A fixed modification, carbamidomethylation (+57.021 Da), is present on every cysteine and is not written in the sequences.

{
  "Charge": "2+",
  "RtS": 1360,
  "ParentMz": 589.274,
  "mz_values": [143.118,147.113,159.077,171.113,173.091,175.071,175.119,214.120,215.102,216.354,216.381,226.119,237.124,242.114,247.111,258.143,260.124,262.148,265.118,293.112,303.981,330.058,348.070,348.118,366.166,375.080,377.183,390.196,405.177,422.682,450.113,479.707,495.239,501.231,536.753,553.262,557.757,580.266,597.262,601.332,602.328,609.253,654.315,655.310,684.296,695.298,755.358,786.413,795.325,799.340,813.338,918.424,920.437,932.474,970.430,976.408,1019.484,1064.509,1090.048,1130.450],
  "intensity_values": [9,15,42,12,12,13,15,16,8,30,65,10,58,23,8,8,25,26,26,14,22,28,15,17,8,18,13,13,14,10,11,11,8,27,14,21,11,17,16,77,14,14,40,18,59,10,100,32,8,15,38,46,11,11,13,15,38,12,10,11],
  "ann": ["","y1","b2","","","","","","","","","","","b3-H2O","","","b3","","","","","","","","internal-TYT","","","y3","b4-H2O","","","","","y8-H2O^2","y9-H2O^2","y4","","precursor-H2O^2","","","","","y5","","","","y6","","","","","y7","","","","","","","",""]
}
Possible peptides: {"SATYTTYQDK": "very strong"}
PTMs: none | Formula: C51H76N12O20 | Cleavages seen: 7 of 9 | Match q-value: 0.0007 | Order not shown by the fragments: S1-A2, Q8-D9

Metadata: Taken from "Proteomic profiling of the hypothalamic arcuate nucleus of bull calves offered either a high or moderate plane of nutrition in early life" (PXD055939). Taxon: Bos taurus. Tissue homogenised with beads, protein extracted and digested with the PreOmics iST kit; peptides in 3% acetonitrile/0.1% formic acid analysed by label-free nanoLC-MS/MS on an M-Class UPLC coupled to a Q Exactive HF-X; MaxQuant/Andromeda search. Proteolysis was carried out with trypsin. Fragmentation by HCD.